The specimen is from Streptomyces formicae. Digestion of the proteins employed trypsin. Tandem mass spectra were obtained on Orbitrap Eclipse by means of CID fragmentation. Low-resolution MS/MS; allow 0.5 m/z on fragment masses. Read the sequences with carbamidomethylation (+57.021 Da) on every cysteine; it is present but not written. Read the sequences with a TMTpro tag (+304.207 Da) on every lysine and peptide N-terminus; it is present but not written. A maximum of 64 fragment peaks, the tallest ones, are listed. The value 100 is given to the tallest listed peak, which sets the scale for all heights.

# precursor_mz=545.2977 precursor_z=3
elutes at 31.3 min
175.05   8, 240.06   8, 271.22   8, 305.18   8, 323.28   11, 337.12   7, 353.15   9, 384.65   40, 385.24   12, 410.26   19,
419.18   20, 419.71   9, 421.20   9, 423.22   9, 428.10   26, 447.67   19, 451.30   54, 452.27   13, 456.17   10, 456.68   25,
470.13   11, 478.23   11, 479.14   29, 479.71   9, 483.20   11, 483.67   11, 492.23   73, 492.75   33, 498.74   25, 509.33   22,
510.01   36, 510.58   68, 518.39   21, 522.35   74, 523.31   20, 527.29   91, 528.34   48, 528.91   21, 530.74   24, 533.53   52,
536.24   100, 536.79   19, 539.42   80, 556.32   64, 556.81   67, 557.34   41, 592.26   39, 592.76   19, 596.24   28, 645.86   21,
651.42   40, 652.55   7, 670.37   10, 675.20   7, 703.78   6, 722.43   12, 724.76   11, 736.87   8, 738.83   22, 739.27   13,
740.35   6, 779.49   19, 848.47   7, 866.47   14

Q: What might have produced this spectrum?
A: NHPDSGAEAK, 0.99

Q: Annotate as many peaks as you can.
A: 384.65 = b4++; 419.18 = b1 or b5-H2O++; 451.30 = y1; 452.27 = y1 iso1; 456.68 = b6++; 492.23 = b7++; 522.35 = y2; 523.31 = y2 iso1; 539.42 = precursor-H2O+++; 556.32 = b2; 556.81 = b8++; 592.26 = b9++; 651.42 = y3; 652.55 = y3 iso1; 722.43 = y4; 779.49 = y5; 848.47 = y6-H2O; 866.47 = y6

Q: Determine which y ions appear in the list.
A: y1, y2, y3, y4, y5 and y6.

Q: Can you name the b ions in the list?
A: b2, b4, b6, b7, b8 and b9.

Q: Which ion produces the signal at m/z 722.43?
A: The peak at m/z 722.43 is assigned to y4, which represents the last 4 residues (AEAK), charge 1+.

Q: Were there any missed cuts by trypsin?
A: Zero.